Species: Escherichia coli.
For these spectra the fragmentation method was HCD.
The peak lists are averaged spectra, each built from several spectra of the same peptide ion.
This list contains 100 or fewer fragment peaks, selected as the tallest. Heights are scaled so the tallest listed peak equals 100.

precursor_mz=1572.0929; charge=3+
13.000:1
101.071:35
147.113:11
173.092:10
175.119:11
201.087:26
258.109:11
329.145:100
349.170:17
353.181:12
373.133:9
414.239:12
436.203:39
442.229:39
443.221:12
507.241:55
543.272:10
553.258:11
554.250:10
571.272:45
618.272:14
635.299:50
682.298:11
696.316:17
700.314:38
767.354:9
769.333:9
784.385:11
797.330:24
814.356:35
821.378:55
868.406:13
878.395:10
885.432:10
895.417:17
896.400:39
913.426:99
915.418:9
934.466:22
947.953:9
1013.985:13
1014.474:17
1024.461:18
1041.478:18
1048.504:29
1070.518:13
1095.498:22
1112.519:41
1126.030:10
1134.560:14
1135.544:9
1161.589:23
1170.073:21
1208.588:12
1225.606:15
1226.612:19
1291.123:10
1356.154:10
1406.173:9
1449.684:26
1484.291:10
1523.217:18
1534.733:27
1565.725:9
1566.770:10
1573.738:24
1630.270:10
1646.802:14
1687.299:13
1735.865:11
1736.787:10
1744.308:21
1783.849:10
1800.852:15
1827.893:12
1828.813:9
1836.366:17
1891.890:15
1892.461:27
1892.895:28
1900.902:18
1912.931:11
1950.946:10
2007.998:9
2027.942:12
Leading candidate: AEQLEENVQALN(+0.98)N(+0.98)LTFSTKELAQ(+0.98)IDQHIADGELNLWQASSDK
Match probability: 50%
Alternative assignments: AEQLEENVQALN(+0.98)N(+0.98)LTFSTKELAQIDQ(+0.98)HIADGELNLWQASSDK (45%)
The doubt is over which residue is modified.
Source protein: L-glyceraldehyde 3-phosphate reductase (gpr, Q46851); Position in protein: 305-346; Taxon: Escherichia coli
Marked peaks under the best match: b3 = 329.145; b8 = 913.426; y7 = 821.378; y5 = 507.241; y6 = 635.299; b5 = 571.272; b10 = 1112.519; b4 = 442.229; y4 = 436.203; b8-NH3 = 896.400; b6 = 700.314; b7 = 814.356; immonium Q = 101.071; y9 = 1048.504; y34-NH3 2+ = 1892.895; b27 2+ = 1534.733; b2 = 201.087; b7-NH3 = 797.330; y10 = 1161.589; b10-NH3 = 1095.498; y8 = 934.466; b11 isotope = 1226.612; b9-NH3 = 1024.461; b9 = 1041.478; b8-H2O = 895.417; y18 2+ isotope = 1014.474; y3 = 349.170; b11 = 1225.606; y6-NH3 = 618.272; y15 = 1646.802; y19 2+ = 1070.518; y18 2+ = 1013.985; a4 = 414.239; b11-NH3 = 1208.588; b6-H2O = 682.298; internal EQ = 258.109; y1 = 147.113; b5-H2O = 553.258; a8 = 885.432; y35 2+ = 1950.946; a2 = 173.092; a5 = 543.272; y20-H2O 2+ = 1126.030; b5-NH3 = 554.250; y16 = 1783.849; y17-NH3 2+ = 947.953; y36 2+ = 2007.998; internal EEN = 373.133